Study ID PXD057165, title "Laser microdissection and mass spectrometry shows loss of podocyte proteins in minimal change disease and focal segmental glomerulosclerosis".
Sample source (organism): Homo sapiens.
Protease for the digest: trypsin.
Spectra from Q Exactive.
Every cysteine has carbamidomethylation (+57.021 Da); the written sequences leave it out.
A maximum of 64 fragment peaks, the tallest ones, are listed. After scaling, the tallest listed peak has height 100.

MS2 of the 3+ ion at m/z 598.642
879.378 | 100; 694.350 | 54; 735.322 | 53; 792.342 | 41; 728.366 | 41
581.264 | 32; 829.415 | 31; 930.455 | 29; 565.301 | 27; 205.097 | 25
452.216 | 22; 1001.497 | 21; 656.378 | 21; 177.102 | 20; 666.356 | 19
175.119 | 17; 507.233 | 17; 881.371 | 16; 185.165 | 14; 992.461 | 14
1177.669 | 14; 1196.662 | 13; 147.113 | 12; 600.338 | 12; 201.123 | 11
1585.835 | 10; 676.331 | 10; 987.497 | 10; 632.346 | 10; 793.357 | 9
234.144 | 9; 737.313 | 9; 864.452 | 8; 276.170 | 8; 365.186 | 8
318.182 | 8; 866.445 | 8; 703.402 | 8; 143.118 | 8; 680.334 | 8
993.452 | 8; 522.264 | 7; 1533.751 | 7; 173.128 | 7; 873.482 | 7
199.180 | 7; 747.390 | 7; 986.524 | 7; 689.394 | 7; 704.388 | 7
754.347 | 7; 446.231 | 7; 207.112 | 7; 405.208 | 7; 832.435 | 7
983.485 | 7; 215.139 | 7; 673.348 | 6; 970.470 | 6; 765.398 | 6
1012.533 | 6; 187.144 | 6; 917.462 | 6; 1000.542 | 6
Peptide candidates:
1. LTHNDIVATTYLSMSK (confident)
Mods: none | Elemental formula: C78H128N20O26S | Protein's organism: Homo sapiens
Peaks accounted for: 147.113 (y1), 234.144 (y2), 365.186 (y3), 452.216 (y4), 565.301 (y5), 728.366 (y6), 829.415 (y7), 930.455 (y8), 1001.497 (y9), 215.139 (b2), 581.264 (b5), 694.350 (b6), 864.452 (b8), 983.485 (y9-H2O), 187.144 (a2), 666.356 (a6)